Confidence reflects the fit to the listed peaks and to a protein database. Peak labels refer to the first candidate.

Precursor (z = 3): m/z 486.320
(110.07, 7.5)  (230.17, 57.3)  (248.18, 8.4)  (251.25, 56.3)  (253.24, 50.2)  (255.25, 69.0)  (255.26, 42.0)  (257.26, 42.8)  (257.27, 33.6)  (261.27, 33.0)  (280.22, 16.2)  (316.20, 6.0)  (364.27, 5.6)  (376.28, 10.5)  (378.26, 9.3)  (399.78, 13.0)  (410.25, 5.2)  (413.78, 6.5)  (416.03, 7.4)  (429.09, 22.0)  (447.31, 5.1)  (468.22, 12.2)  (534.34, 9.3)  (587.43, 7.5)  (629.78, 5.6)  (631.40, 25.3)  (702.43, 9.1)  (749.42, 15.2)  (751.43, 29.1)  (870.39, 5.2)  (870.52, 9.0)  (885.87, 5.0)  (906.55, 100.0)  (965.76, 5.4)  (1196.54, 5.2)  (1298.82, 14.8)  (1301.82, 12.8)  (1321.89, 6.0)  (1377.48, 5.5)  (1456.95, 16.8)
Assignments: 230.17 [tag ion], 316.20 [y4++], 376.28 [y1], 378.26 [b3++], 413.78 [b4++], 447.31 [y2], 534.34 [y3], 587.43 [b1], 631.40 [y4], 702.43 [y5], 870.52 [y7], 1456.95 [prec]
ID: [+229.1629]-K[+229.1629]PAAPSAK[+229.1629] [probable, 90%]
Formula: C58[13C]12H120N13[15N]3O16
Calculated mass: 1455.9382 Da
Explained intensity: 21%
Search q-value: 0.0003
Protein: Large ribosomal subunit protein eL24 (A0A3Q2D4U5)
Protein positions: 130-137
Taxon: Cyprinodon variegatus
Neutral mass: 1455.938 Da

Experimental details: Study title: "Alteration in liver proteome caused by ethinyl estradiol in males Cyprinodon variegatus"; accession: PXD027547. Derived from Cyprinodon variegatus. The study asks how the synthetic estrogen ethinyl estradiol changes the liver proteome of adult male sheepshead minnow. Fish were exposed to 100 ng/L ethinyl estradiol or a DMSO solvent control for 7 days. Five pools per treatment, each of three fish, were labelled in one TMT10-plex set and split into 8 fractions. Recorded for this sample: run type: fraction series; material: liver; sex: male; TMT mix: 5 ethinyl estradiol 100 ng/L pools and 5 solvent control (DMSO) pools; time: 7 days exposure. Protease used: trypsin. What were the spectra measured on? LTQ Orbitrap Elite.